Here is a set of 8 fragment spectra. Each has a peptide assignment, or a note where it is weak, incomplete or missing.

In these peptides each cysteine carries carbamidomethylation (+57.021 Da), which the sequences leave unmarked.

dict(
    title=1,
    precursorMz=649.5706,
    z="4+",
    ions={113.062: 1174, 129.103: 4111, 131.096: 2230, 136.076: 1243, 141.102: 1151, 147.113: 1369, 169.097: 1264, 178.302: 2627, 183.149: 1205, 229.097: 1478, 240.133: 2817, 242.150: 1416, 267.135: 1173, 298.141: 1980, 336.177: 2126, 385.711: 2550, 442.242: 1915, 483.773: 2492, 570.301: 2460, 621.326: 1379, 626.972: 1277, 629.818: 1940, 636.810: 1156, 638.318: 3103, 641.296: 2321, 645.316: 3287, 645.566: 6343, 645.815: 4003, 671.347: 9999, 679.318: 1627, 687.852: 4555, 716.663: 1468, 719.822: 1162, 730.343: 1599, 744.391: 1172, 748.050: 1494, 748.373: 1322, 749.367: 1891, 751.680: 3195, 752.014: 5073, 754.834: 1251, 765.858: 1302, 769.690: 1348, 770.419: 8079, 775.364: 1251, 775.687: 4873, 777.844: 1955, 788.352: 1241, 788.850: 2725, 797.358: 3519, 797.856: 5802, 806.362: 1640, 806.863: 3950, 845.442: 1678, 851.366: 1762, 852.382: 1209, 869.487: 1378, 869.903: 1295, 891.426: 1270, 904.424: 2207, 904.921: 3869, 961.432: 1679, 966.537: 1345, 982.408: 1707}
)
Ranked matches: not identified
Observed mass: 2594.253 Da

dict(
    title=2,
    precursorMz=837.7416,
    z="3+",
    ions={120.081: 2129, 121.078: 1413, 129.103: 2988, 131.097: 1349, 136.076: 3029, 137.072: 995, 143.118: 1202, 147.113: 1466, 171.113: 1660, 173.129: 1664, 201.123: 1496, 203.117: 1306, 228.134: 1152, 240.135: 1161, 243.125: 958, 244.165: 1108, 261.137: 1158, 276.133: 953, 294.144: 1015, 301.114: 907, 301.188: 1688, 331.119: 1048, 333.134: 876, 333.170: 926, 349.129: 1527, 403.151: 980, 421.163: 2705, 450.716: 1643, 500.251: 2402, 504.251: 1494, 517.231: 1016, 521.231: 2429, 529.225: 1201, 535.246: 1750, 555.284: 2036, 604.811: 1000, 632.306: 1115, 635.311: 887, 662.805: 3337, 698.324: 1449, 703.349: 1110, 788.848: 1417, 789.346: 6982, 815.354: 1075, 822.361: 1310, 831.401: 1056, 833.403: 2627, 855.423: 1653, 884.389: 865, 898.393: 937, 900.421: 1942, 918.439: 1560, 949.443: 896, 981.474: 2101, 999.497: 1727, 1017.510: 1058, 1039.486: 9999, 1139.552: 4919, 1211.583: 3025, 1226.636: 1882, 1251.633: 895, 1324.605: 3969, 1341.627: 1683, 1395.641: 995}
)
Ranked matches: {"ATM(ox)ALQAQSVVAPSLEDTS(ph)TLGPK": "45%", "ATM(ox)ALQAQSVVAPSLEDT(ph)STLGPK": "30%", "ATM(ox)ALQAQSVVAPSLEDTST(ph)LGPK": "25%"}
Source protein: Serine/threonine-protein kinase 1 (SIK1, O24527)
Observed mass: 2510.203 Da
Assignments (best match): y1-H2O at 129.103; y1 at 147.113; y2 at 244.165; y3 at 301.188; b5 at 504.251; b6 at 632.306; y12++ at 662.805; y13++ at 698.324; b7 at 703.349; b8 at 831.401; y8 at 898.393; b9-H2O at 900.421; b9 at 918.439; b10-H2O at 999.497; b10 at 1017.510; y23-H2O++ at 1211.583; y12-H3PO4 at 1226.636; y12 at 1324.605; y13 at 1395.641

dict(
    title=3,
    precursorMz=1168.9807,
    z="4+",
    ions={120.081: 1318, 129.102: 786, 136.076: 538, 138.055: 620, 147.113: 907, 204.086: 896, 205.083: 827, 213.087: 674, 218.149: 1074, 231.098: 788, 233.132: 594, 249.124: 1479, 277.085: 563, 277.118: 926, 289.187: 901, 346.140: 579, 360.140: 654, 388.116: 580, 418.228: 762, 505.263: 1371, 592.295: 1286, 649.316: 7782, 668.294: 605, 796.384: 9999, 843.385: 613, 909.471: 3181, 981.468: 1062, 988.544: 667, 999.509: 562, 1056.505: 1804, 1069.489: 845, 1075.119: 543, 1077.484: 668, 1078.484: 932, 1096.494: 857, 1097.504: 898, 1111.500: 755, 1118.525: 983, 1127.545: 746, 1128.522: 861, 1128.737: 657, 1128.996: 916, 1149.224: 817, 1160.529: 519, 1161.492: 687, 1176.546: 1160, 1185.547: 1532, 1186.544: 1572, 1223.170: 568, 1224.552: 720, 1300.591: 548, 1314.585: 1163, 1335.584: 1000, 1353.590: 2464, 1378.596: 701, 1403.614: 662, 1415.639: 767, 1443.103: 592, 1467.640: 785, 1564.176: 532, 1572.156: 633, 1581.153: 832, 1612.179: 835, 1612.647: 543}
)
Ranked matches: not identified
Observed mass: 4671.894 Da

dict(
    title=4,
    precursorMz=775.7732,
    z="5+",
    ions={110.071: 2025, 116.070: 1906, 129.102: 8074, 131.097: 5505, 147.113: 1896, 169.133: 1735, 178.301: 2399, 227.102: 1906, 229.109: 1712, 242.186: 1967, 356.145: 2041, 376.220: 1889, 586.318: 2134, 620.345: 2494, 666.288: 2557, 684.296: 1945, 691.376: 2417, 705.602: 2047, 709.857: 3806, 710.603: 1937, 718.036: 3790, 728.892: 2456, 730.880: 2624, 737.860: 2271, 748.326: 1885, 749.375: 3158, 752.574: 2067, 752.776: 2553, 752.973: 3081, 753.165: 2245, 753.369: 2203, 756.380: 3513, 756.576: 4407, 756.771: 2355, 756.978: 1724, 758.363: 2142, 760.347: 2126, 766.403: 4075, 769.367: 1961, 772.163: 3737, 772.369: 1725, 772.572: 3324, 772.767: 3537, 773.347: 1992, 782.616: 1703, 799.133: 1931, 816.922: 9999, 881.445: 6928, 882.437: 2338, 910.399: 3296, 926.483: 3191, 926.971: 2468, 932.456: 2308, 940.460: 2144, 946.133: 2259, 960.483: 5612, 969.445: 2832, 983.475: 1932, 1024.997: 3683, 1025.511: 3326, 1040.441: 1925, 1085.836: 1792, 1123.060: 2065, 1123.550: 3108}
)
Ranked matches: unknown
Observed mass: 3873.830 Da

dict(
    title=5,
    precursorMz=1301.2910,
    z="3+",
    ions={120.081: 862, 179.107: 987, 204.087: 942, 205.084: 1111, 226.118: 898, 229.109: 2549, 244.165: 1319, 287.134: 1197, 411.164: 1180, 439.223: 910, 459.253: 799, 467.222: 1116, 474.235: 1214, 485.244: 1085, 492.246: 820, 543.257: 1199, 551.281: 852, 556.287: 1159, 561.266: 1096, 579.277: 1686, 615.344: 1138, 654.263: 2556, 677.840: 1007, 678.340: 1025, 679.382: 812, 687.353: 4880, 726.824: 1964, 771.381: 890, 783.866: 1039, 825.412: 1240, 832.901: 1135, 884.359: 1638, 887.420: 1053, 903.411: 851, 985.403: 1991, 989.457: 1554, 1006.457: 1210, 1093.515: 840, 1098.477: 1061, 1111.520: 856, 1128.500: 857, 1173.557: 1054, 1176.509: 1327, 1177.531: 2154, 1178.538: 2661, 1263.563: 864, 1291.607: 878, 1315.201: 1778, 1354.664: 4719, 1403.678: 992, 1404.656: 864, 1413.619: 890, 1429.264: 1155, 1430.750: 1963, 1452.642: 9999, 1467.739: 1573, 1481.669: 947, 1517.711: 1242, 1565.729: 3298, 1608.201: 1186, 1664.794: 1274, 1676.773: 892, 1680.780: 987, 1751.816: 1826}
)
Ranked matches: none found
Observed mass: 3900.851 Da

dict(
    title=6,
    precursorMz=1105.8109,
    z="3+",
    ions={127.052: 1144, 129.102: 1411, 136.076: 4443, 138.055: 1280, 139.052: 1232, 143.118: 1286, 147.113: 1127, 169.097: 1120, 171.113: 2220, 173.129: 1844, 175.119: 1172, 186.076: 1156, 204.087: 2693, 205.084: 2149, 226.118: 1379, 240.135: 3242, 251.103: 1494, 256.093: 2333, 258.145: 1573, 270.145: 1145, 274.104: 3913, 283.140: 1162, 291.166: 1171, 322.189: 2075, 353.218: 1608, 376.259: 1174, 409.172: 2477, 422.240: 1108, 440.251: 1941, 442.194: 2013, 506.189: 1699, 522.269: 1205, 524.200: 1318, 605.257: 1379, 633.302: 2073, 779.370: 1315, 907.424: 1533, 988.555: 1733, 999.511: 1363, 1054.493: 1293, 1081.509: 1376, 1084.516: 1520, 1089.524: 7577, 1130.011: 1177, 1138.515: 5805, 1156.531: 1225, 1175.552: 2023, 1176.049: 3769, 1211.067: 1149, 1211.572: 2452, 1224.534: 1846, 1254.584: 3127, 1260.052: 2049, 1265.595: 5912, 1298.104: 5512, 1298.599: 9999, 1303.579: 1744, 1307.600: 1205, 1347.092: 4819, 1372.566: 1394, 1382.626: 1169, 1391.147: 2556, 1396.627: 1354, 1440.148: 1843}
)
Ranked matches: {"ASDYSVSSAGDPFRSDIQS(ph)PNFQQEAEFR": "90%", "ASDYSVSSAGDPFRS(ph)DIQSPNFQQEAEFR": "10%"}
Source protein: Probable ADP-ribosylation factor GTPase-activating protein AGD14 (AGD14, Q8RXE7)
Observed mass: 3314.411 Da
Residues whose order the peaks leave open: A1-D3, G10-D11, P12-S19, P20-N21, Q24-E25
Assignments (best match): imm Y at 136.076; y1 at 175.119; y3++ at 226.118; YS internal at 251.103; b3-H2O at 256.093; b3 at 274.104; y2 at 322.189; b5-H2O at 506.189; y4 at 522.269; b5 at 524.200; b6-H2O at 605.257; y10++ at 633.302; y6 at 779.370; y7 at 907.424; y8 at 1054.493; y18-H3PO4++ at 1089.524; y18-NH3++ at 1130.011; y18++ at 1138.515; y20-H3PO4++ at 1175.552; y20-H3PO4++ isotope at 1176.049; y21-H3PO4++ at 1211.067; y21-H3PO4++ isotope at 1211.572; y20++ at 1224.534; y22-H3PO4++ at 1254.584; y21++ at 1260.052; y10 at 1265.595; y23-H3PO4++ at 1298.104; y23-H3PO4++ isotope at 1298.599; y22++ at 1303.579; y23++ at 1347.092; y25-H3PO4++ at 1391.147; y24++ at 1396.627; y25++ at 1440.148

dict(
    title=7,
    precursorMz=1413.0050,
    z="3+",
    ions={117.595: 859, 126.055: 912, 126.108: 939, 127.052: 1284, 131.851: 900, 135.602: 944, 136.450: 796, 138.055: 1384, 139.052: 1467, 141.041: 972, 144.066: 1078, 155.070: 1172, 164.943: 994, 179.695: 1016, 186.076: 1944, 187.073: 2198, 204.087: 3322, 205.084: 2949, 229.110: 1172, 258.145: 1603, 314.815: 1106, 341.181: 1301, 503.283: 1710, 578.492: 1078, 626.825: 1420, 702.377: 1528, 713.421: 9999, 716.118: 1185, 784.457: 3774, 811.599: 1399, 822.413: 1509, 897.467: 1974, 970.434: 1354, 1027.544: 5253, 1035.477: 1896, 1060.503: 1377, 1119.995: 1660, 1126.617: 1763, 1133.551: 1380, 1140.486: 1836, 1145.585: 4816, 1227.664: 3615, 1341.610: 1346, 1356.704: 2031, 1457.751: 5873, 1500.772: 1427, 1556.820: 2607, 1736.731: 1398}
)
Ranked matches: no reliable match
Observed mass: 4235.993 Da

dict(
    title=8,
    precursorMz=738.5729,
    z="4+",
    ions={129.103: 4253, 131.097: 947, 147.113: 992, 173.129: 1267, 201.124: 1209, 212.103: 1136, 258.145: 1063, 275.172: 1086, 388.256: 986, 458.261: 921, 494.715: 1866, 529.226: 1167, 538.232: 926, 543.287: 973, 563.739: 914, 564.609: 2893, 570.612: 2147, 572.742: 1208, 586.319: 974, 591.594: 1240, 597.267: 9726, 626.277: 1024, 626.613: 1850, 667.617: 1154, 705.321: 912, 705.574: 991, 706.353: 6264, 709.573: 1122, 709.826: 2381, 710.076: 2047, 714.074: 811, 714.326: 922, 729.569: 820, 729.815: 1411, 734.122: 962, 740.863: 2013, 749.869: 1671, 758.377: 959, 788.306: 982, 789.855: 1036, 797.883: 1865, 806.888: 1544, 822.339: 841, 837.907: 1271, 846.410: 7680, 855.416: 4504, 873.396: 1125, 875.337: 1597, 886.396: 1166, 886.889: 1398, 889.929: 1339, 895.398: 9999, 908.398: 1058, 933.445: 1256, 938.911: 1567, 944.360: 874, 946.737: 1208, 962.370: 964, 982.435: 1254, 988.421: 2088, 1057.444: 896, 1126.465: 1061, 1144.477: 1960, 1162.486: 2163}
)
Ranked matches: {"LSKEQGDDDSSPNS(ph)PNDRTESSHLQK": "98%"}
Observed mass: 2950.262 Da
Residues whose order the peaks leave open: K3-E4, G6-D7, P12-N13, P15-D17, R18-H23
Assignments: y1-H2O at 129.103; y1 at 147.113; a2 at 173.129; b2 at 201.124; PN internal at 212.103; y2-NH3 at 258.145; y2 at 275.172; y3 at 388.256; b4 at 458.261; b9++ at 494.715; b10-H2O++ at 529.226; b10++ at 538.232; y9++ at 543.287; b11-H2O++ at 572.742; b5 at 586.319; y15+++ at 597.267; y16+++ at 626.277; y16+++ isotope at 626.613; y12++ at 706.353; p-H3PO4++++ at 714.074; p-H3PO4++++ isotope at 714.326; y13-H3PO4++ at 740.863; b7 at 758.377; y13++ at 789.855; y14-H3PO4++ at 797.883; y15-H3PO4++ at 846.410; b8 at 873.396; y15-H2O++ at 886.396; y15-NH3++ at 886.889; y16-H3PO4++ at 889.929; y15++ at 895.398; y17-H3PO4++ at 933.445; y16++ at 938.911; y25+++ at 946.737; y17++ at 982.435; b9 at 988.421; b10-H2O at 1057.444; b11-H2O at 1144.477; b11 at 1162.486

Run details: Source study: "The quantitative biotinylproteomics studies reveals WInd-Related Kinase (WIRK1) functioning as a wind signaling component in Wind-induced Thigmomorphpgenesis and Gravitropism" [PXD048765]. The sample was sourced from Arabidopsis thaliana. Arabidopsis transgenic plants expressing TurboID alone or fused to MKK1 or MKK2 were grown with biotin and estradiol, given a short wind treatment, and analysed by proximity-labeling biotinylproteomics with 15N/14N metabolic labeling. The aim was to find proteins near MKK1 and MKK2 in wind force signaling. These spectra were measured on Orbitrap Fusion Lumos.